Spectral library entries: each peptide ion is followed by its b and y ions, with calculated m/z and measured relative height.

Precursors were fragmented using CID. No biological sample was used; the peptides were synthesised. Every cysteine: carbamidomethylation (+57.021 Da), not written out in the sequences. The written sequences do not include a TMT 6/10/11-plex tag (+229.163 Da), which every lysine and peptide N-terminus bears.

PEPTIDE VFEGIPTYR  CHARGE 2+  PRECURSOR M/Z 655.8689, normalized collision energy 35
329.239 320 b1
338.182 40 y2
418.219 20 y7^2+
439.230 40 y3
476.307 240 b2
491.753 40 y8^2+
536.283 340 y4
605.350 559 b3
649.367 40 y5
662.371 360 b4
706.388 679 y6
775.455 999 b5
835.431 200 y7
872.508 20 b6
973.556 140 b7
982.499 849 y8
1136.619 110 b8

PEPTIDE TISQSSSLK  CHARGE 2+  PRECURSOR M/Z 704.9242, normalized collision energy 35
331.218 420 b1
332.216 50 y4^2+
375.732 40 y5^2+
376.276 759 y1
439.761 10 y6^2+
444.302 430 b2
489.360 240 y2
531.334 310 b3
539.819 270 y8^2+
576.392 290 y3
659.393 460 b4
663.424 350 y4
746.425 210 b5
750.456 639 y5
833.457 180 b6
878.514 230 y6
920.489 230 b7
965.547 999 y7
1033.573 370 b8
1078.631 679 y8

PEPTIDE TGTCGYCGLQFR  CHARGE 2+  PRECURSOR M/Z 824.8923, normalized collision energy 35
322.187 110 y2
331.218 360 b1
388.239 180 b2
450.246 110 y3
472.226 20 y7^2+
489.287 400 b3
563.330 60 y4
580.752 10 y9^2+
620.352 380 y5
631.276 50 y10^2+
649.318 300 b4
659.787 40 y11^2+
706.339 420 b5
780.382 470 y6
869.402 689 b6
943.445 240 y7
1000.467 599 y8
1029.433 529 b7
1086.455 579 b8
1160.498 539 y9
1199.539 889 b9
1261.545 290 y10
1318.567 999 y11
1327.597 639 b10
1474.666 480 b11

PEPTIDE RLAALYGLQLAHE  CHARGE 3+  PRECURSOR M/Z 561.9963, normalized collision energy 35
285.119 120 y2
285.700 30 b3^2+
321.218 20 b4^2+
356.156 40 y3
377.760 10 b5^2+
459.292 40 b6^2+
469.241 10 y4
487.803 60 b7^2+
499.355 20 b2
522.280 30 y9^2+
544.345 160 b8^2+
597.299 10 y5
608.374 390 b9^2+
641.430 30 b4
664.916 440 b10^2+
700.435 999 b11^2+
754.514 20 b5
767.405 20 y7
768.964 30 b12^2+
930.468 10 y8
1087.682 10 b8

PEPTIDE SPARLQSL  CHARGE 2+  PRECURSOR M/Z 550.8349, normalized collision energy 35
219.134 60 y2
308.692 40 y5^2+
317.202 390 b1
321.200 190 b4^2+
347.193 50 y3
377.742 80 b5^2+
392.737 10 y7^2+
441.772 260 b6^2+
485.292 460 b3
616.378 20 y5
641.393 60 b4
687.415 20 y6
754.477 30 b5
784.468 999 y7
882.536 40 b6

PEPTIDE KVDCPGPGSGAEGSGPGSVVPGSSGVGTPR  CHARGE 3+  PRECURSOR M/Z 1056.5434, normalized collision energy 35
401.265 160 b3^2+
430.241 20 y4
457.738 10 y10^2+
481.281 20 b4^2+
529.807 10 b5^2+
558.318 30 b6^2+
586.331 20 y6
587.428 40 b1
635.355 20 b8^2+
673.363 30 y7
678.871 30 b9^2+
686.497 20 b2
760.395 20 y8
801.523 230 b3
807.422 210 b12^2+
817.416 30 y9
835.932 50 b13^2+
879.448 90 b14^2+
907.959 190 b15^2+
914.469 999 y10
956.485 10 b16^2+
961.554 70 b4
984.996 40 b17^2+
1013.537 230 y11
1027.001 20 y24^2+
1028.512 40 b18^2+
1078.046 140 b19^2+
1104.038 30 y26^2+
1112.606 70 y12
1115.628 70 b6
1127.581 509 b20^2+
1176.107 20 b21^2+
1184.053 30 y27^2+
1199.638 40 y13
1248.134 20 b23^2+
1256.659 20 y14
1269.703 20 b8
1353.712 100 y15
1356.735 30 b9
1369.695 50 b26^2+
1398.205 20 b27^2+
1410.734 70 y16
1413.756 10 b10
1448.729 40 b28^2+
1484.793 30 b11
1497.766 30 y17
1554.787 60 y18
1613.836 40 b12
1670.857 20 b13
1683.830 20 y19
1757.889 20 b14
1811.888 10 y21
1814.911 20 b15

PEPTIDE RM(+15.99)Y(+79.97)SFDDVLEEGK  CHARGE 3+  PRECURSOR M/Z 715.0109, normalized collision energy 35
376.276 350 y1
386.271 40 b1
388.672 20 b3^2+
402.737 30 y5^2+
432.188 30 b4^2+
433.297 559 y2
452.271 30 y6^2+
505.722 70 b5^2+
533.307 30 b2
562.340 470 y3
563.236 519 b6^2+
567.298 10 y8^2+
620.749 999 b7^2+
670.283 879 b8^2+
684.348 280 y10^2+
691.382 799 y4
726.825 360 b9^2+
776.336 30 b3
791.347 639 b10^2+
804.466 390 y5
805.863 150 y11^2+
855.868 689 b11^2+
863.368 30 b4
879.381 30 y12^2+
884.379 150 b12^2+
903.535 220 y6
1010.437 10 b5
1018.562 130 y7
1125.464 40 b6
1133.589 10 y8
1240.491 20 b7
1339.559 30 b8

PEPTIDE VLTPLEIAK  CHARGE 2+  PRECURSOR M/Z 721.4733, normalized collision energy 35
329.239 290 b1
376.276 140 y1
442.323 350 b2
447.313 180 y2
543.370 559 b3
560.397 210 y3
689.440 80 y4
753.507 40 b5
802.524 40 y5
882.550 190 b6
899.576 999 y6
995.634 80 b7
1000.624 280 y7
1066.671 80 b8
1113.708 320 y8

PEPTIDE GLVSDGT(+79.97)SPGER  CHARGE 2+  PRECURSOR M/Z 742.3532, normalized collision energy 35
287.192 20 b1
304.162 10 y2
361.183 30 y3
400.276 110 b2
458.236 460 y4
499.344 160 b3
545.268 849 y5
586.376 40 b4
599.261 20 y11^2+
701.403 999 b5
726.282 40 y6
758.425 30 b6
783.303 170 y7
898.330 20 y8
939.439 30 b7
985.362 70 y9
1026.471 30 b8
1084.431 40 y10
1123.523 30 b9
1309.587 50 b11

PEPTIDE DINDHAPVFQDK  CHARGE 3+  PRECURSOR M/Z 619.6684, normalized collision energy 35
345.197 40 b1
376.276 390 y1
383.718 80 y4^2+
412.709 969 b5^2+
433.253 10 y5^2+
448.227 839 b6^2+
458.281 10 b2
481.779 969 y6^2+
491.303 340 y2
496.754 130 b7^2+
517.298 280 y7^2+
546.288 649 b8^2+
572.324 30 b3
585.827 100 y8^2+
683.851 190 b10^2+
687.351 609 b4
741.365 220 b11^2+
756.904 30 y11^2+
766.430 709 y4
824.410 340 b5
865.498 100 y5
895.447 939 b6
962.551 999 y6
1033.588 70 y7

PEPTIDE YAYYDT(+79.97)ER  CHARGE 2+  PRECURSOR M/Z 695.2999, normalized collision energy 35
304.162 999 y2
382.137 20 y5^2+
393.234 170 b1
463.668 40 y6^2+
464.271 140 b2
485.176 220 y3
499.187 20 y7^2+
600.203 170 y4
627.334 210 b3
763.266 80 y5
790.397 170 b4
905.424 999 b5
926.329 80 y6
997.366 110 y7
1086.438 40 b6
1215.481 140 b7

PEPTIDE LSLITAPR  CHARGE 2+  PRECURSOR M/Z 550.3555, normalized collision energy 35
175.119 70 y1
272.172 100 y2
343.209 450 y3
379.232 30 y7^2+
430.286 170 b2
444.257 130 y4
543.370 210 b3
557.341 100 y5
656.454 280 b4
670.425 130 y6
757.457 999 y7
828.539 440 b6
925.592 70 b7

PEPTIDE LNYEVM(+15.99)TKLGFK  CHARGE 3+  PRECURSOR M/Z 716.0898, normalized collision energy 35
343.254 250 b1
376.276 370 y1
457.297 140 b2
523.344 140 y2
525.857 130 y5^2+
576.381 220 y6^2+
580.366 629 y3
620.361 190 b3
649.899 60 y7^2+
693.450 460 y4
699.433 420 y8^2+
727.410 190 b8^2+
749.403 290 b4
763.954 110 y9^2+
783.952 320 b9^2+
812.463 170 b10^2+
845.486 130 y10^2+
848.472 160 b5
885.997 160 b11^2+
902.508 460 y11^2+
995.507 999 b6
1050.708 30 y5
1096.555 30 b7
1151.755 20 y6